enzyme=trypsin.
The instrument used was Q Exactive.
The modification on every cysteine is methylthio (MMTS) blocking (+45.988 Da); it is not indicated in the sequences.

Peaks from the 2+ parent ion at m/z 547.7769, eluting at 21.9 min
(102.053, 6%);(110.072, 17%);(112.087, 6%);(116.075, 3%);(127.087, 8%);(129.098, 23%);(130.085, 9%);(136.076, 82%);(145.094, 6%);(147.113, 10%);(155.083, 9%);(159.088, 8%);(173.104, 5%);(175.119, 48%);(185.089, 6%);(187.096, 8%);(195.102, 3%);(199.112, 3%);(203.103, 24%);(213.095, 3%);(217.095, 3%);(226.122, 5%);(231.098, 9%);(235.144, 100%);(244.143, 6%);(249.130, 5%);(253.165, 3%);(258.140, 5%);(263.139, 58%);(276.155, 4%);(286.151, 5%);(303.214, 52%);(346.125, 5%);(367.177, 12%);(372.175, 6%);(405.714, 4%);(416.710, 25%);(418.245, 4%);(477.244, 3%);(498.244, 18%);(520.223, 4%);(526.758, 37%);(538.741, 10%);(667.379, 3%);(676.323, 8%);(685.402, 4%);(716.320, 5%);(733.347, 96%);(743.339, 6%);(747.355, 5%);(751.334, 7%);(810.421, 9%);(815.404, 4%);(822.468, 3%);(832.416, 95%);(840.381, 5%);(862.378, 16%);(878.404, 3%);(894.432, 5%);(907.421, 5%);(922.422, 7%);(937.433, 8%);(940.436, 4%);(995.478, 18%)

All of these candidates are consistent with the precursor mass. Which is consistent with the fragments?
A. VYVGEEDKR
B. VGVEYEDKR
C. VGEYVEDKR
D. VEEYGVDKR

Answer: A
The number of matched b and y ions is 11 for A, 5 for B, 5 for C and 5 for D.

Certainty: high
Peak annotations: Imm-E 102.053, Imm-R-NH3 112.087, Imm-Y 136.076, y1 175.119, a2 235.144, b2 263.139, y2 303.214, y6++ 367.177, y7++ 416.710, y3 418.245, y8++ 498.244, y5 676.323, y6-NH3 716.320, y6 733.347, y7 832.416, y8 995.478
Another precursor seems to contribute: TEDLNDEEK (2+), giving y1 147.113, b2 231.098, y2 276.155, b3 346.125, y4 520.223, y6 747.355, y7 862.378